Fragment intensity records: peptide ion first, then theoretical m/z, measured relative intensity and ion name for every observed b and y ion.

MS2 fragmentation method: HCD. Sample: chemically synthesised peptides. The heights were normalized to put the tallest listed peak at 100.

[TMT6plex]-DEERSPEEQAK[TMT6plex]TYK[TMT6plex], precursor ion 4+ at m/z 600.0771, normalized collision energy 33
345.197[32.0] b1
376.276[18.0] y1
380.195[63.0] b4^2
423.711[31.0] b5^2
474.240[50.0] b2
499.326[17.0] y4^2
517.964[16.0] y9^3
534.845[30.0] y5^2
536.759[24.0] b7^2
539.339[14.0] y2
546.975[3.0] y10^3
586.641[14.0] b11^3
598.874[56.0] y6^2
599.009[34.0] y11^3
601.280[32.0] b8^2
603.282[17.0] b3
620.323[10.0] b12^3
640.387[20.0] y3
642.023[100.0] y12^3
663.395[43.0] y7^2
665.310[10.0] b9^2
674.678[5.0] b13^3
685.037[30.0] y13^3
727.916[11.0] y8^2
776.443[40.0] y9^2
819.959[18.0] y10^2

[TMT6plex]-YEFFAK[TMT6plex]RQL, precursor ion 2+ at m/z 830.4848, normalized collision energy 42
393.234[68.0] b1
416.262[17.0] y3
496.316[2.0] y6^2
522.276[100.0] b2
569.850[7.0] y7^2
622.858[10.0] b6^2
634.372[3.0] y8^2
669.345[59.0] b3
700.908[17.0] b7^2
764.937[6.0] b8^2
773.519[4.0] y4
816.413[42.0] b4
844.557[13.0] y5
887.450[35.0] b5
991.625[16.0] y6
1138.693[32.0] y7
1267.736[17.0] y8

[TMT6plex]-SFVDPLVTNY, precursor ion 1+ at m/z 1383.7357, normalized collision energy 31
317.202[4.0] b1
464.271[12.0] b2
563.339[13.0] b3
678.366[100.0] b4
706.377[3.0] y6
775.419[7.0] b5
888.503[24.0] b6
987.571[17.0] b7
1088.619[4.0] b8
1202.662[2.0] b9

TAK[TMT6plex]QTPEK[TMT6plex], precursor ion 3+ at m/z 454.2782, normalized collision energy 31
173.092[10.0] b2
265.679[5.0] b3^2
301.689[26.0] y3^2
329.708[5.0] b4^2
352.213[3.0] y4^2
376.276[21.0] y1
380.232[7.0] b5^2
505.318[13.0] y2
530.350[20.0] b3
594.871[6.0] y6^2
602.371[100.0] y3
658.409[7.0] b4
703.419[8.0] y4
759.456[6.0] b5

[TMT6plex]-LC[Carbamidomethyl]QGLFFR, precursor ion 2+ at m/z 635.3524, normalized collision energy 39
175.119[100.0] y1
322.187[18.0] y2
343.254[39.0] b1
469.256[11.0] y3
503.285[21.0] b2
582.340[4.0] y4
631.344[19.0] b3
639.361[17.0] y5
688.365[85.0] b4
767.420[15.0] y6
801.449[86.0] b5
927.451[46.0] y7
948.517[42.0] b6

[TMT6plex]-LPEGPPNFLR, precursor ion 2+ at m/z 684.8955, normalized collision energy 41
175.119[45.0] y1
288.203[7.0] y2
343.254[76.0] b1
372.214[2.0] y6^2
435.271[8.0] y3
440.307[3.0] b2
549.314[2.0] y4
569.350[16.0] b3
626.371[59.0] b4
646.367[9.0] y5
723.424[3.0] b5
743.420[18.0] y6
800.441[83.0] y7
929.484[14.0] y8
934.520[14.0] b7
1026.537[100.0] y9
1081.588[3.0] b8

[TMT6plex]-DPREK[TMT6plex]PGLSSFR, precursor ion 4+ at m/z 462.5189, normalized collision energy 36
175.119[9.0] y1
345.197[99.0] b1
362.222[3.0] b5^3
382.208[1.0] y7^2
469.275[2.0] y10^3
501.626[100.0] y11^3
560.837[4.0] y8^2
591.356[4.0] b6^2
609.336[1.0] y5
625.359[6.0] y9^2
666.357[4.0] y6
763.410[9.0] y7

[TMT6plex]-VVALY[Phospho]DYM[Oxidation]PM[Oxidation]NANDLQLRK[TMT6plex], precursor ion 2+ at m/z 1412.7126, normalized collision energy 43
329.239[100.0] b1
376.276[19.0] y1
428.307[74.0] b2
499.344[81.0] b3
532.377[4.0] y2
612.428[31.0] b4
645.461[3.0] y3
773.519[3.0] y4
855.458[8.0] b5
886.604[37.0] y5
970.485[25.0] b6
1115.673[3.0] y7
1133.548[4.0] b7
1186.711[3.0] y8
1300.753[4.0] y9

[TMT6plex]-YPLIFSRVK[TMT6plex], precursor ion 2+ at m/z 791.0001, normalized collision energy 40
376.276[26.0] y1
393.234[72.0] b1
433.276[1.0] y5^2
475.344[13.0] y2
490.286[5.0] b2
553.832[5.0] b7^2
594.887[15.0] y8^2
603.370[15.0] b3
631.445[3.0] y3
716.454[11.0] b4
718.477[6.0] y4
863.523[4.0] b5
865.546[11.0] y5
950.555[4.0] b6
978.630[7.0] y6
1091.714[6.0] y7
1106.656[2.0] b7
1188.767[100.0] y8

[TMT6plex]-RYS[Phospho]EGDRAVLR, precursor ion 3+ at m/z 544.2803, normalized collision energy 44
175.119[100.0] y1
193.639[14.0] b1^2
288.203[13.0] y2
307.708[30.0] y5^2
386.271[9.0] b1
387.271[15.0] y3
393.733[22.0] y7^2
458.309[32.0] y4
549.335[3.0] b2
614.410[3.0] y5

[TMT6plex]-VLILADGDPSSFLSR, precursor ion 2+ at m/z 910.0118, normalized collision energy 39
175.119[8.0] y1
262.151[2.0] y2
329.239[35.0] b1
375.235[2.0] y3
442.323[40.0] b2
522.303[1.0] y4
555.407[27.0] b3
609.336[1.0] y5
668.491[12.0] b4
739.528[5.0] b5
793.420[100.0] y7
854.555[9.0] b6
911.576[1.0] b7
965.469[12.0] y9
1026.603[18.0] b8
1080.496[2.0] y10
1151.533[5.0] y11
1264.617[6.0] y12
1377.701[3.0] y13
1490.785[4.0] y14

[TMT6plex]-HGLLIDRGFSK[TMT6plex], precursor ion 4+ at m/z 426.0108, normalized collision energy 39
184.118[71.0] b1^2
212.629[21.0] b2^2
269.171[4.0] b3^2
367.229[26.0] b1
376.276[14.0] y1
412.253[42.0] y5^2
424.251[94.0] b2
463.308[22.0] y2
469.766[38.0] y6^2
526.309[100.0] y7^2
537.335[44.0] b3
582.851[74.0] y8^2
610.376[6.0] y3
639.393[5.0] y9^2
650.419[6.0] b4
667.398[20.0] y4
667.903[3.0] y10^2

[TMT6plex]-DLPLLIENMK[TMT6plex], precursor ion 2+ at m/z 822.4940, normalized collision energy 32
345.197[99.0] b1
376.276[28.0] y1
458.281[100.0] b2
507.316[15.0] y2
555.334[12.0] b3
593.857[6.0] y8^2
621.359[32.0] y3
650.399[3.0] y9^2
668.418[31.0] b4
750.402[39.0] y4
781.502[41.0] b5
863.486[34.0] y5
894.586[20.0] b6
976.570[19.0] y6
1023.629[12.0] b7
1089.654[7.0] y7
1137.672[7.0] b8
1186.707[62.0] y8
1268.712[4.0] b9
1299.791[12.0] y9

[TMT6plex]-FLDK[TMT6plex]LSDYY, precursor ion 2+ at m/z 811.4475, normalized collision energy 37
345.145[2.0] y2
377.239[21.0] b1
481.807[13.0] b4^2
490.323[10.0] b2
538.349[8.0] b5^2
581.865[9.0] b6^2
605.350[47.0] b3
639.379[100.0] b7^2
720.911[7.0] b8^2
962.608[2.0] b4
1017.545[16.0] y6
1132.572[5.0] y7
1245.656[7.0] y8
1277.751[1.0] b7